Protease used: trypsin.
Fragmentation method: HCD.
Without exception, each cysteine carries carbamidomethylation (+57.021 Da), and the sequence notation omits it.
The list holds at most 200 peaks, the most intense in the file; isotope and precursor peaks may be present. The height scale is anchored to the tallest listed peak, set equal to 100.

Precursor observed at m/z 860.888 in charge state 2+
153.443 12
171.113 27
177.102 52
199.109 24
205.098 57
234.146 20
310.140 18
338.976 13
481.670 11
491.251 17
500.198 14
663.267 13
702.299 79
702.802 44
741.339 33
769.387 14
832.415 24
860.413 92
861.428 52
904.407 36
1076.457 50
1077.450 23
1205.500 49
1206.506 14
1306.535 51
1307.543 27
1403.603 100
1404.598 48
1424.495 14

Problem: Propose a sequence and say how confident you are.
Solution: GFLPTEGDYSYEQSK
Confidence in the match: almost certain

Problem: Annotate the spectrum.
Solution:
171.113 int(PT-CO)
177.102 a2
199.109 int(PT)
205.098 b2
234.146 y2
491.251 y4
500.198 int(PTEGD)
663.267 int(PTEGDY)
702.299 y12(2+)
702.802 y12(2+) 13C
741.339 y6
904.407 y7
1076.457 y9
1205.500 y10
1206.506 y10 13C
1403.603 y12
1404.598 y12 13C

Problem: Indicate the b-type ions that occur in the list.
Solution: b2.